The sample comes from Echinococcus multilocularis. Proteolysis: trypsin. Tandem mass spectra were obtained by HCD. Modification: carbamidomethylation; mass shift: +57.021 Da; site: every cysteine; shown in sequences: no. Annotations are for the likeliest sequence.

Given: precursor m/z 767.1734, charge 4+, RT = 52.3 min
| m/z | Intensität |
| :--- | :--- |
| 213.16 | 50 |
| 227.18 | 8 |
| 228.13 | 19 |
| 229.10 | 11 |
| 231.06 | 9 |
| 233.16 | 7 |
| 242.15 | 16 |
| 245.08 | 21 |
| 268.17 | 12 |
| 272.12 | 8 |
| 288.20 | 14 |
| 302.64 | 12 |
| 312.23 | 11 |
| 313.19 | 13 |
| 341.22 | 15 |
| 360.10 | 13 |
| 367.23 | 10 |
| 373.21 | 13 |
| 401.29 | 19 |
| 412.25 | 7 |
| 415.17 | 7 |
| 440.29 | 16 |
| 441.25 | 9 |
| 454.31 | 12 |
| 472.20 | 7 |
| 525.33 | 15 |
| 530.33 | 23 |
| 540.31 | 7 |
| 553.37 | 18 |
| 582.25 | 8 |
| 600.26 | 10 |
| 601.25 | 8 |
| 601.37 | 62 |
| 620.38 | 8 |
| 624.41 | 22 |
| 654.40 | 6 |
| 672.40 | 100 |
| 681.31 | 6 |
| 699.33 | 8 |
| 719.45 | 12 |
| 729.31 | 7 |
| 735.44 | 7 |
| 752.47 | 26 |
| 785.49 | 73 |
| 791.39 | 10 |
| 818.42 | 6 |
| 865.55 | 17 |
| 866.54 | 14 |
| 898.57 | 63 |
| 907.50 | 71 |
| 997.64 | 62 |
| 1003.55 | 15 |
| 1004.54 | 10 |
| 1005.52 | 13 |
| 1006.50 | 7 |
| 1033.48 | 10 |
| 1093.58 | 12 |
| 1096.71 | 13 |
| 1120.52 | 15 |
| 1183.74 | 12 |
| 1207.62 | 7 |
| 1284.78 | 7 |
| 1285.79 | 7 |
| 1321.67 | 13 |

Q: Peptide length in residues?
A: 29 amino acid residues.

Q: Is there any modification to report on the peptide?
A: No.

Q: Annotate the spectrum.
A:
288.20 → y2 +LR
401.29 → y3 +L
530.33 → y4 +E
601.37 → y5 +A
672.40 → y6 +A
785.49 → y7 +L
898.57 → y8 +I
997.64 → y9 +V
1096.71 → y10 +V
1183.74 → y11 +S
1284.78 → y12 +T
213.16 → b2 +VL
312.23 → b3 +V
440.29 → b4 +Q
553.37 → b5 +L
624.41 → b6 +A
752.47 → b7 +Q
865.55 → b8 +L
654.40 → y6-H2O
735.44 → b7-NH3
227.18 → internal-IL
228.13 → internal-VQ
231.06 → internal-DD
242.15 → internal-QL
245.08 → internal-DE
272.12 → internal-VGD
313.19 → internal-QLA
341.22 → internal-LVQ
360.10 → internal-DDE
412.25 → internal-VQLA
441.25 → internal-QLAQ
472.20 → internal-LQDD
1285.79 → y12 isotope

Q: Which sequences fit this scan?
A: VLVQLAQLQDDEVGDGTTSVVILAAELLR, 99%

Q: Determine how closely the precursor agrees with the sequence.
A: Theory gives m/z 767.1737; the error is then -0.4 ppm.